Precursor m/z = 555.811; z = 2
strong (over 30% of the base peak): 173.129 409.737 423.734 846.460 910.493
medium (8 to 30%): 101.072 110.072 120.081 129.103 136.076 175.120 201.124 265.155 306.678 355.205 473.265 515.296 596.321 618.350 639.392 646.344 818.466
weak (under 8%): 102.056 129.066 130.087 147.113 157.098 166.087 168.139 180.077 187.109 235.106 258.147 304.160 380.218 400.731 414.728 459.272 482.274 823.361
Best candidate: SLGTRPPHVF (99%)
Mods: none
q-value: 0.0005
Species: Homo sapiens
Stretches of unproven order: S1-L2, T4-R5
What each peak is:
ion	m/z
imm. H	110.072
imm. F	120.081
y1	166.087
a2	173.129
b2	201.124
b3	258.147
y2	265.155
b6++	306.678
b7++	355.205
b8-H2O++	414.728
b8++	423.734
b9++	473.265
b5	515.296
y5	596.321
a8	818.466
b8	846.460
y8	910.493

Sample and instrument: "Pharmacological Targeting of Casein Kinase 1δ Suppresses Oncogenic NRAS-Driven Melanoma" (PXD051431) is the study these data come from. The material is from Homo sapiens. Sample conditions: strain: SK-MEL-103; material: cells; treatment: bait: FLAG-S-NRAS Q61R; extract: tandem affinity purification (anti-FLAG then S-protein). Digestion of the proteins employed trypsin. Acquired on Q Exactive with HCD.